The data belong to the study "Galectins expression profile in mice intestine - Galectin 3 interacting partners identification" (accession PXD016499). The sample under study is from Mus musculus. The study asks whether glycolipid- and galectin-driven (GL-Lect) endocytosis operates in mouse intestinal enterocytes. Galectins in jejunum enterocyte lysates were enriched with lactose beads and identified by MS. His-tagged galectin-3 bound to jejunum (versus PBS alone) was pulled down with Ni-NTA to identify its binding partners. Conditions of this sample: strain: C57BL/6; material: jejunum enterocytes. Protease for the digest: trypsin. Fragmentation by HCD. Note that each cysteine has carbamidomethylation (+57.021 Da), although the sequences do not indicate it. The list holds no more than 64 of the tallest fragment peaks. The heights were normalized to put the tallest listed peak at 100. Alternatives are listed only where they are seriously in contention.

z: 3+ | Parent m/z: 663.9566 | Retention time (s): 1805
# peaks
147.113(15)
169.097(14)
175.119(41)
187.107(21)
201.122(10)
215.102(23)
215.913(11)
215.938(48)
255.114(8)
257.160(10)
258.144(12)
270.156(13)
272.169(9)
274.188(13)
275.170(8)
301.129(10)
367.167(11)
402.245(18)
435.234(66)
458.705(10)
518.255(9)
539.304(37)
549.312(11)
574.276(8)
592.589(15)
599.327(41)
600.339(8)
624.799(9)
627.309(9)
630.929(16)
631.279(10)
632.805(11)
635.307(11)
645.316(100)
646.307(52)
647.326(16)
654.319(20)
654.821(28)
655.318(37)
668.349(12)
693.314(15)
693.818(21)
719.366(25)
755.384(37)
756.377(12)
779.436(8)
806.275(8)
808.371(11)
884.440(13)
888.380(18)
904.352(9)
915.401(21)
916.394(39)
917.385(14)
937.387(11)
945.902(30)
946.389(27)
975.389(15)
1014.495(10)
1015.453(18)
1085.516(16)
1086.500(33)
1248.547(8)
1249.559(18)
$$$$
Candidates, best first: not identified